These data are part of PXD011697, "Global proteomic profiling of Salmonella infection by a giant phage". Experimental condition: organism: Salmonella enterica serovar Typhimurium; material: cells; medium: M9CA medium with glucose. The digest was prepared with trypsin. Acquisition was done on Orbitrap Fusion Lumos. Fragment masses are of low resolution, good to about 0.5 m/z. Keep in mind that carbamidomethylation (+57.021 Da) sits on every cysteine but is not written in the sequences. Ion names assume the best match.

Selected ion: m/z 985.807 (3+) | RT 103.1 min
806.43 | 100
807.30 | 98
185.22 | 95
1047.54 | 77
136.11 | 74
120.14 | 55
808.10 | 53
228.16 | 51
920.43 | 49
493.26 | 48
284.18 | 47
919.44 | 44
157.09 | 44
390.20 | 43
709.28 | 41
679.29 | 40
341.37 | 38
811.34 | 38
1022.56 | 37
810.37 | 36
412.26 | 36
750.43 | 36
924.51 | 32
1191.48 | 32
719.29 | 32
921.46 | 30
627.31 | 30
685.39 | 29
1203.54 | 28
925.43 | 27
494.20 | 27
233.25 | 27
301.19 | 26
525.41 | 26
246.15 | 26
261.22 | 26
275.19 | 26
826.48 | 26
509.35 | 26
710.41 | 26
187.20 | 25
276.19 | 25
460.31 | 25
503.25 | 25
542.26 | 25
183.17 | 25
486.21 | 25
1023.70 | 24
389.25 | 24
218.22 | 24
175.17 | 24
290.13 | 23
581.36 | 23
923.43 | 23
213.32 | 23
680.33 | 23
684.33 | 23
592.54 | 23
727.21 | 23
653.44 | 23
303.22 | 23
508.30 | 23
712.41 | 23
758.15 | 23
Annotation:
  218.22 y2
  493.26 y4
  679.29 y6
  750.43 y7
  920.43 y9
  1191.48 y12
  284.18 b3
  810.37 b8
  1022.56 b10
  627.31 b12(2+)
  684.33 b14(2+)
  758.15 b15(2+)
  712.41 y14-H2O(2+)
  120.14 F immonium
  136.11 Y immonium
  680.33 y6 M+1
  921.46 y9 M+1
  1023.70 b10 M+1
Proposed peptide: IGLGNFHALVACGGFSYGDVLGAGEGW[+31.9898]AK
How sure: fairly high
Modifications: dioxidation on W27 | Formula: C133H195N35O40S | Theoretical neutral mass: 2954.4021 Da | Matched intensity: 29% | Cleavages seen: 12 of 28 | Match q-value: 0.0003 | Observed mass: 2954.399 Da | Residues whose order the peaks leave open: I1-L3, G4-A8, L9-V10, A11-C12, S16-Y17, G18-V20, L21-G22, G24-E25, G26-W27, A28-K29